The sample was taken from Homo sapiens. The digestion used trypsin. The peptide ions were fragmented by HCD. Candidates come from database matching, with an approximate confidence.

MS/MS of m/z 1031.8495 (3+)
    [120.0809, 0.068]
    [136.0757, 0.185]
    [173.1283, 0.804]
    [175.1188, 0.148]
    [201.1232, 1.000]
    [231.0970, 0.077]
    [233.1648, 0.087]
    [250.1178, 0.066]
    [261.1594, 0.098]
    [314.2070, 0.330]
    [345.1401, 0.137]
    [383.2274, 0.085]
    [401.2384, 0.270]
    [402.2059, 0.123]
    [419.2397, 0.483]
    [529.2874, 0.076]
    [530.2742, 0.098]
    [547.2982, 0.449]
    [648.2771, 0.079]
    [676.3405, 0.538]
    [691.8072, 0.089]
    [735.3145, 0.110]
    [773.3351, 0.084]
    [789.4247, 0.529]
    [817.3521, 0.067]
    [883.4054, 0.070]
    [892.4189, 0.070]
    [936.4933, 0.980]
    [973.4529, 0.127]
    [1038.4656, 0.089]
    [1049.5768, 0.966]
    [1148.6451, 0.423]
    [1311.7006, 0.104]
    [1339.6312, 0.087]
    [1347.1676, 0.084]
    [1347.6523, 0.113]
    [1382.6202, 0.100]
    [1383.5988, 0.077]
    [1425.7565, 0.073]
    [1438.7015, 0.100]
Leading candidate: SLLSPSYYHSFGVTENYVIFLEQPFR
Estimated confidence: near certain, 99%
Mods: none | Theoretical neutral mass: 3092.5284 Da | Share of listed intensity explained: 90% | Bond coverage: 15 of 25 | Protein: Beta,beta-carotene 15,15'-dioxygenase (BCO1, Q9HAY6) | Residues whose order the peaks leave open: S1-L2, P5-G12, T14-E15, P24-F25
Annotation: y1 +R at 175.1188 | y3 +PF at 419.2397 | y4 +Q at 547.2982 | y5 +E at 676.3405 | y6 +L at 789.4247 | y7 +F at 936.4933 | y8 +I at 1049.5768 | y9 +V at 1148.6451 | y10 +Y at 1311.7006 | y11 +N at 1425.7565 | b2 +SL at 201.1232 | b3 +L at 314.2070 | b4 +S at 401.2384 | b12 at 1339.6312 | b13 +V at 1438.7015 | b17^2+ at 973.4529 | y4-H2O at 529.2874 | y4-NH3 at 530.2742 | b4-H2O at 383.2274 | b16-NH3^2+ at 883.4054 | a2 at 173.1283 | TE internal at 231.0970 | IF-CO internal at 233.1648 | IF internal at 261.1594 | TEN internal at 345.1401 | PSYYH internal at 648.2771 | PSYYHS internal at 735.3145 | Imm-F at 120.0809 | Imm-Y at 136.0757